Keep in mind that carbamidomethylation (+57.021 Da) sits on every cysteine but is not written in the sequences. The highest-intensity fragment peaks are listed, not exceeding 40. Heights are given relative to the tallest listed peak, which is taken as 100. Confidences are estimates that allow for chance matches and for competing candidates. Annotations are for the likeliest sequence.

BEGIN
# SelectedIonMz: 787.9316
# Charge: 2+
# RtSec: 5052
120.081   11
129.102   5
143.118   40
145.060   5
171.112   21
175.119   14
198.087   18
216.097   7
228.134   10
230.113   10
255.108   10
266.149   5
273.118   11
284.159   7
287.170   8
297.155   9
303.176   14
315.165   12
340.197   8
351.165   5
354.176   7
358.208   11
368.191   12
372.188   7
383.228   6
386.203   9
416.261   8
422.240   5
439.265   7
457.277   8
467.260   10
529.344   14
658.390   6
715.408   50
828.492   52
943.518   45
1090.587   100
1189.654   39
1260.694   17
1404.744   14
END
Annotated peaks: F immonium 120.08 | a2 143.12 | internal GS 145.06 | b2 171.11 | y1 175.12 | internal GSA-H2O 198.09 | internal GSA 216.10 | b3 228.13 | a4 287.17 | b4-H2O 297.16 | y3 303.18 | b4 315.17 | a5 358.21 | b5-H2O 368.19 | b5 386.20 | y4 416.26 | b6-H2O 467.26 | y5 529.34 | y6 658.39 | y7 715.41 | y8 828.49 | y9 943.52 | y10 1090.59 | y11 1189.65 | y12 1260.69 | y14 1404.74
Top candidate: GIGSAVFDIGELLGAR - high, 99%
Modified residues: none | Elemental formula: C70H115N19O22 | Error: +1.4 ppm | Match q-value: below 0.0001 | Species: Phaeodactylum tricornutum | Measured neutral mass: 1573.849 Da

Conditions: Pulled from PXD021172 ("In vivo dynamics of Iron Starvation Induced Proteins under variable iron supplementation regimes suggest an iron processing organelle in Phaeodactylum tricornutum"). The sample was obtained from Phaeodactylum tricornutum. Recorded for this sample: material: cells. Proteins were proteolysed with trypsin. MS/MS acquired on Q Exactive Plus.